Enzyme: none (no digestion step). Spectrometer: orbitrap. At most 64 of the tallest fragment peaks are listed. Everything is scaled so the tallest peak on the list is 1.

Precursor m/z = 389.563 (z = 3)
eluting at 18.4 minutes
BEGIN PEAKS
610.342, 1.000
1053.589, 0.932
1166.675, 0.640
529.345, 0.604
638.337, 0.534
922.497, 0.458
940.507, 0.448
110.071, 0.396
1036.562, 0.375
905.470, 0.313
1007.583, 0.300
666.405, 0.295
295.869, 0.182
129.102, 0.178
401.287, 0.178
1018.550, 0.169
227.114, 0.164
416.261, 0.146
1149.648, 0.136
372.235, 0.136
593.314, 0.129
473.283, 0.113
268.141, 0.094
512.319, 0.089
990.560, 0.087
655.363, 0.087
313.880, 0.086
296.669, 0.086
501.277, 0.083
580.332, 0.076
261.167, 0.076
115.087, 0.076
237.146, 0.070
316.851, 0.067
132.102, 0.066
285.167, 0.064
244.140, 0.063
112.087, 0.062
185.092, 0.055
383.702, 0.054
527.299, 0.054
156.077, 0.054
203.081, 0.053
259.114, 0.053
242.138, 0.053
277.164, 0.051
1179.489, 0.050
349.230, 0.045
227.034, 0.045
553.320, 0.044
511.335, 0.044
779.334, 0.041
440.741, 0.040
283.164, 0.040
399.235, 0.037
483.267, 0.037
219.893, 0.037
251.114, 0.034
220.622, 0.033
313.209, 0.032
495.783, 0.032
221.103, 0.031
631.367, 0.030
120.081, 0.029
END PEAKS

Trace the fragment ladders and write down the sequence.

Precursor at m/z 389.563 and 3+, hence neutral mass 1165.667 Da.

Reading the y ions from the C-terminus, with water plus a proton (19.018) as the start:
y1 132.102: +113.084 = L/I
y3 401.287: +269.185 = a gap that may be L/I + R (this step gives no order)
y4 529.345: +128.058 = Q
y5 666.405: +137.060 = H
What remains between the final y ion and the whole peptide (MH+)? 500.27 = a gap, not read here

b series (read from the N-terminus; start 1.007, a proton):
b2 244.140: +243.133 = a gap that may be D + K, or R + S (this step gives no order)
b3 372.235: +128.095 = K
b4 501.277: +129.042 = E
b5 638.337: +137.060 = H
b7 922.497: +284.160 = a gap that may be Q + R (this step gives no order)
Final b -> MH+ less water: 226.17 = a mass that would fit L/I + L/I

From b 922.497, y 401.287 and the neutral mass: 156.10 = R
From b 922.497, y 132.102 and the neutral mass: 113.08 = L/I

Combined: <243.133>KEHQRLL. These steps give only the mass of each gap. L is written for L/I.

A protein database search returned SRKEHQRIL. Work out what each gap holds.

243.133 = SR (calculated 243.133)
The peptide's calculated mass is 1165.668 Da.

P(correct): 0.99
Annotation: [(132.102, "y1+"), (401.287, "y3+"), (529.345, "y4+"), (666.405, "y5+"), (244.140, "b2+"), (372.235, "b3+"), (501.277, "b4+"), (638.337, "b5+"), (383.702, "b6++"), (922.497, "b7+"), (511.335, "y4-H2O+"), (512.319, "y4-NH3+"), (227.114, "b2-NH3+"), (483.267, "b4-H2O+"), (242.138, "b4-H2O++"), (905.470, "b7-NH3+"), (1018.550, "b8-NH3+"), (473.283, "a4+"), (610.342, "a5+"), (1166.675, "prec+"), (110.071, "imm(H)"), (112.087, "imm(R-NH3)")]